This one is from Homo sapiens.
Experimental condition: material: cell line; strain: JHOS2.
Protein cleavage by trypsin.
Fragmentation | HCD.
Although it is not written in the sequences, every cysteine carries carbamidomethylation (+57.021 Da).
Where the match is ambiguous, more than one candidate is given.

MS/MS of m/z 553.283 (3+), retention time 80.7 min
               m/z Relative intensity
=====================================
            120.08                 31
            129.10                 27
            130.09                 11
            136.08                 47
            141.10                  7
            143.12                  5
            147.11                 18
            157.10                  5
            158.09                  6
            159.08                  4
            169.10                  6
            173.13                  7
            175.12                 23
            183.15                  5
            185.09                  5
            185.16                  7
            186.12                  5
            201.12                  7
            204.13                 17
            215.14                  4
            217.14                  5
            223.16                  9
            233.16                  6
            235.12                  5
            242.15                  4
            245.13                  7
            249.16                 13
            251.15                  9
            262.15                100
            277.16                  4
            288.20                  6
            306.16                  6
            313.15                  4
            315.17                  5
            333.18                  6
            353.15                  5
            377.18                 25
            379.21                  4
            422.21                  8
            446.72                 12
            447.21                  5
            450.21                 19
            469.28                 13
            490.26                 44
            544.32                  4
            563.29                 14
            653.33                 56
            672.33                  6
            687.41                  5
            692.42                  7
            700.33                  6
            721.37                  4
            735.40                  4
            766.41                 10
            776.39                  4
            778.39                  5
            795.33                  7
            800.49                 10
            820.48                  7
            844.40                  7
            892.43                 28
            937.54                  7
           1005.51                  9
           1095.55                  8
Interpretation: PSQHIGTGNLYIDSR
Match confidence: confident
Mods: none; Elemental formula: C71H112N22O24; Calculated mass: 1656.8220 Da; From protein: Forkhead box protein J3 (FOXJ3, Q9UPW0)
Annotation:
  175.12 y1 +R
  262.15 y2 +S
  377.18 y3 +D
  490.26 y4 +I
  653.33 y5 +Y
  766.41 y6 +L
  1095.55 y10
  185.09 b2 +PS
  313.15 b3 +Q
  450.21 b4 +H
  563.29 b5 +I
  721.37 b7 +GT
  778.39 b8 +G
  892.43 b9 +N
  446.72 b9 2+
  1005.51 b10 +L
  158.09 y1-NH3
  245.13 y2-NH3
  157.10 a2
  422.21 a4
  159.08 GT internal
  223.16 HI-CO internal
  249.16 LY-CO internal
  251.15 HI internal
  277.16 LY internal
  379.21 QHI internal
  136.08 immonium Y